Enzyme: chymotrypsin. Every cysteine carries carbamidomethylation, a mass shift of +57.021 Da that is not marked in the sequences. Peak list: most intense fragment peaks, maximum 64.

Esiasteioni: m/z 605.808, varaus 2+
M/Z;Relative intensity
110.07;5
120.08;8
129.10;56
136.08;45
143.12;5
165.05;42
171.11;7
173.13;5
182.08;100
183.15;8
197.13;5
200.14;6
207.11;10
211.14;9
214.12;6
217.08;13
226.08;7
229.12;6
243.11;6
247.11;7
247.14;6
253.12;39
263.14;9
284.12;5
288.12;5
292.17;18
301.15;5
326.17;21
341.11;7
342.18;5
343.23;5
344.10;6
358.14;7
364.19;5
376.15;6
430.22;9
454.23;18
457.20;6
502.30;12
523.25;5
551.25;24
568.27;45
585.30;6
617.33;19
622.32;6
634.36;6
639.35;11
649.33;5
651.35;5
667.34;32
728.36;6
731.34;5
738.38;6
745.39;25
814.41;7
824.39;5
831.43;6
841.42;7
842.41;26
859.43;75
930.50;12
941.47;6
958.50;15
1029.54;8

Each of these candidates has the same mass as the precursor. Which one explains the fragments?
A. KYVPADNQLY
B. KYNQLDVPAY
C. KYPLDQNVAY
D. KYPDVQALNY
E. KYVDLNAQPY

Chosen: C (KYPLDQNVAY). Compare the matched b and y ions: 3 for A, 5 for B, 10 for C, 3 for D and 3 for E.

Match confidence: 99%
Fragment ions: 136.08 -> imm. Y, 143.12 -> int(VA-CO), 171.11 -> int(VA), 182.08 -> y1, 183.15 -> int(PL-CO), 211.14 -> int(PL), 214.12 -> int(NV), 229.12 -> int(LD), 243.11 -> int(QN), 253.12 -> y2, 292.17 -> b2, 326.17 -> int(PLD), 342.18 -> int(QNV), 358.14 -> int(DQN), 430.22 -> b7²⁺, 454.23 -> int(PLDQ), 457.20 -> int(DQNV), 502.30 -> b4, 568.27 -> int(PLDQN), 617.33 -> b5, 667.34 -> int(PLDQNV), 728.36 -> b6-NH3, 745.39 -> b6, 841.42 -> b7-H2O, 842.41 -> b7-NH3, 859.43 -> b7, 930.50 -> a8, 941.47 -> b8-NH3, 958.50 -> b8, 1029.54 -> b9